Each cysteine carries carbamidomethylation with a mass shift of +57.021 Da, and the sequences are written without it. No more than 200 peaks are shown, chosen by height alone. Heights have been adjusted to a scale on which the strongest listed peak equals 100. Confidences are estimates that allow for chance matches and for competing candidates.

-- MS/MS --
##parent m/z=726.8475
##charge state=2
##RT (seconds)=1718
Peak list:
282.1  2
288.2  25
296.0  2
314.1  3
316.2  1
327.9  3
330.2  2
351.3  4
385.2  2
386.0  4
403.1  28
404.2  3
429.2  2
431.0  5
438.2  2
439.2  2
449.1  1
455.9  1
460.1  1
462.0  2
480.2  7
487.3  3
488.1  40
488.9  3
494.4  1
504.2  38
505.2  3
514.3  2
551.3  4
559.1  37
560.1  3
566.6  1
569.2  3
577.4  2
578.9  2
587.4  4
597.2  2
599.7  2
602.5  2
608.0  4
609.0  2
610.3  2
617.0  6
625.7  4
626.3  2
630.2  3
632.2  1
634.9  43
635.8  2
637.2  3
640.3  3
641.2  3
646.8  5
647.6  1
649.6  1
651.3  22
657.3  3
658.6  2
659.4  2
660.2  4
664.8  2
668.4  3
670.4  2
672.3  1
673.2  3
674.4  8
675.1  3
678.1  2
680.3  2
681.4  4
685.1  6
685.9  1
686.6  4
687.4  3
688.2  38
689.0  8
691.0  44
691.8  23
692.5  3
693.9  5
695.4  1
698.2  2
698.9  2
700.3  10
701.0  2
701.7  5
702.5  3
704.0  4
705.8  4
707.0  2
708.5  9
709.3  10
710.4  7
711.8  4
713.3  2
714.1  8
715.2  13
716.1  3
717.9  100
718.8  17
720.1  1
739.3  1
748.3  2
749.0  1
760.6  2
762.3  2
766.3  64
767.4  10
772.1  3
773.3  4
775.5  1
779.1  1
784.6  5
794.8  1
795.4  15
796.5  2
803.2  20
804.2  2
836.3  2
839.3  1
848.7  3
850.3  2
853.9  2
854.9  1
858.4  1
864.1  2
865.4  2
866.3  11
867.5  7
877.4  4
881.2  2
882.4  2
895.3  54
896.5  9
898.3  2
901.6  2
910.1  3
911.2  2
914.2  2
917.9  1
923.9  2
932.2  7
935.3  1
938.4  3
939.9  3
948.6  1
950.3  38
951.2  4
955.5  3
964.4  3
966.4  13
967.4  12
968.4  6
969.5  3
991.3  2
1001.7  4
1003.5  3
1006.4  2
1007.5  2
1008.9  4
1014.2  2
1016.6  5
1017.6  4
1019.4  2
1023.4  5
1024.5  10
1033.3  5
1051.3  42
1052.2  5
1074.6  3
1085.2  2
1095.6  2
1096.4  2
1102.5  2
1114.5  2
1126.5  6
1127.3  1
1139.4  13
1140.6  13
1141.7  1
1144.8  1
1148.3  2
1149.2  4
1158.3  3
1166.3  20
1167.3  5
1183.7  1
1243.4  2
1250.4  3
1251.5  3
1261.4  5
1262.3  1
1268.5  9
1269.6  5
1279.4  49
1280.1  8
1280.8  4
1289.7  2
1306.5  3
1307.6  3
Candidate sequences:
1) ALEDGTADSLEGFK (confidence 0.99)
Mods: none
Precursor error: +1.7 ppm
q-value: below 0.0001
Precursor neutral mass: 1451.680 Da
Peak annotations: 314.1 b3, 351.3 y3, 480.2 y4, 559.1 a6, 569.2 b6-H2O, 634.9 y12^2, 640.3 b7-H2O, 717.9 precursor-H2O^2, 773.3 b8, 795.4 y7, 796.5 y7 13C, 866.3 y8, 867.5 y8 13C, 1006.4 y10-H2O, 1007.5 y10-H2O 13C, 1024.5 y10, 1102.5 b11, 1139.4 y11, 1268.5 y12, 1269.6 y12 13C, 1306.5 b13, 1307.6 b13 13C

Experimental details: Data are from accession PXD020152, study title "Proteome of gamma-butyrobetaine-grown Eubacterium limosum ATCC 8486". The biological material was derived from Eubacterium limosum. Recorded for this sample: strain: ATCC 8486; genome: CP019962.1; material: cells; treatment: gamma-butyrobetaine as growth substrate; dose: 50 mM; medium: defined anaerobic low salt medium. Digestion was done with trypsin. For these measurements the instrument was Orbitrap Fusion. Expect fragment mass errors of up to 0.5 m/z.